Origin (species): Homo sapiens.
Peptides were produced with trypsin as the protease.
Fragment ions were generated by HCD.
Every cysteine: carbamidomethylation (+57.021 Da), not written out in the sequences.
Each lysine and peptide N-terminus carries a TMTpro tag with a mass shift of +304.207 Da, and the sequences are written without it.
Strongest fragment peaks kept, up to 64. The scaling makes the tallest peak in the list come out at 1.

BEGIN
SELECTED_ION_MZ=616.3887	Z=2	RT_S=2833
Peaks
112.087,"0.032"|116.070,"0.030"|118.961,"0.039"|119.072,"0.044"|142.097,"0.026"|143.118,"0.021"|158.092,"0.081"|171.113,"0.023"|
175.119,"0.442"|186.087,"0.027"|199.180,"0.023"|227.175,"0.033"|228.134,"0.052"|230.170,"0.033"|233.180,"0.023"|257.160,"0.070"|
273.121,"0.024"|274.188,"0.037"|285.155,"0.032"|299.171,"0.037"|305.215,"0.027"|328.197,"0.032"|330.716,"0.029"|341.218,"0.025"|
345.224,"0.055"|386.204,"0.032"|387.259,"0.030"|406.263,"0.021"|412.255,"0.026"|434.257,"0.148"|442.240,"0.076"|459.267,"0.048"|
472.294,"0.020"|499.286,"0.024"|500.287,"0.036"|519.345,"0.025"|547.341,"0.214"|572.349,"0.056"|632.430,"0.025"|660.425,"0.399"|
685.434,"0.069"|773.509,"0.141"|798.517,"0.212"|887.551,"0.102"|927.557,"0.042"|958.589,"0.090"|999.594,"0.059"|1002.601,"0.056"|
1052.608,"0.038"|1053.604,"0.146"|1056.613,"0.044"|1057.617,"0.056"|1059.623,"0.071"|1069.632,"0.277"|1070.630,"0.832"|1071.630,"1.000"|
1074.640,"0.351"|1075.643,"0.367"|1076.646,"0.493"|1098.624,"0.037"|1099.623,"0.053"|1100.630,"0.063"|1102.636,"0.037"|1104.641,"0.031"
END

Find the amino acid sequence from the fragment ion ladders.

Charge 2+ and m/z 616.3887 put the neutral mass of the precursor at 1230.763 Da.

Beginning at water plus a proton (19.018), read the y ions from the C-terminus:
y1 175.119: +156.101 = R
y2 274.188: +99.069 = V
y3 345.224: +71.036 = A
y4 459.267: +114.043 = N
y5 572.349: +113.082 = L/I
y6 685.434: +113.085 = L/I
y7 798.517: +113.083 = L/I
Intact peptide (MH+) less the final y ion: 433.25 = E with the terminal +304.21

b series read N-terminus first; origin at a proton (1.007):
b1 434.257: +433.250 = E with the terminal +304.21
b2 547.341: +113.084 = L/I
b3 660.425: +113.084 = L/I
b4 773.509: +113.084 = L/I
b5 887.551: +114.042 = N
b6 958.589: +71.038 = A
The last b ion falls 255.17 short of MH+ minus water, which corresponds to a gap that may be R + V (this step gives no order)

We match the spectrum to EIIINAVR, calculated mass 1230.762 Da. Caveat: nothing in these steps tells L from I.

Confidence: 0.99
What each peak is: y1 (175.119), y2 (274.188), y3 (345.224), y4 (459.267), y5 (572.349), y6 (685.434), y7 (798.517), b1 (434.257), b2 (547.341), b3 (660.425), b4 (773.509), b5 (887.551), b6 (958.589), y1-NH3 (158.092), y2-NH3 (257.160), y3-NH3 (328.197), y4-NH3 (442.240), a1 (406.263), a2 (519.345), a3 (632.430), NAV internal (285.155), INA internal (299.171), IIN internal (341.218), IINA internal (412.255), imm R-NH3 (112.087), tag ion (305.215)